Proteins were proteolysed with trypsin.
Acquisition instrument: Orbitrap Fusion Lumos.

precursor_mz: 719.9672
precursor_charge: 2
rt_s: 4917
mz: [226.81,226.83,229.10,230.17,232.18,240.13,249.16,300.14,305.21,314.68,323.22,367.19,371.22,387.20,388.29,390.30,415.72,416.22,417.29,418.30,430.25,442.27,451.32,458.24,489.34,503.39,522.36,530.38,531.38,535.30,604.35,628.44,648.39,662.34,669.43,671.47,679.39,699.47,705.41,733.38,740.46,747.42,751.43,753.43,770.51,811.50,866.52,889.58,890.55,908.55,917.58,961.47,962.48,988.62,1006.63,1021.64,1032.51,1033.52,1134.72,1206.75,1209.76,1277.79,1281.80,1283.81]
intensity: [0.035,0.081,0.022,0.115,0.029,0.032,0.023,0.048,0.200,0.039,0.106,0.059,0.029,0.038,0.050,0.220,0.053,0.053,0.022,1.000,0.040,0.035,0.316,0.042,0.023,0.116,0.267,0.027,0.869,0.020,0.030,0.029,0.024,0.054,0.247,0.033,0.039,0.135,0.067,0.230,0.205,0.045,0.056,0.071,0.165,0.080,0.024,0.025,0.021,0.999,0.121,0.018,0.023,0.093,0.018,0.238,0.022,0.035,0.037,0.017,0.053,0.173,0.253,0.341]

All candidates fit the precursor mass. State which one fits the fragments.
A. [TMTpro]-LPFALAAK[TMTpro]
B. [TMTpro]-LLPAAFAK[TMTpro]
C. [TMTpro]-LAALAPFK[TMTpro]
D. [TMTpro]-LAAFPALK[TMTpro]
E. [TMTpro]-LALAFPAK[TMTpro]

B, peptide [TMTpro]-LLPAAFAK[TMTpro].

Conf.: very strong, 99%
Annotated peaks: 451.32 y1 | 522.36 y2 | 669.43 y3 | 740.46 y4 | 811.50 y5 | 908.55 y6 | 1021.64 y7 | 418.30 b1 | 531.38 b2 | 628.44 b3 | 699.47 b4 | 770.51 b5 | 917.58 b6 | 988.62 b7 | 390.30 a1 | 503.39 a2 | 671.47 a4 | 889.58 a6 | 240.13 internal-PAA | 387.20 internal-PAAF | 458.24 internal-PAAFA | 305.21 intact tag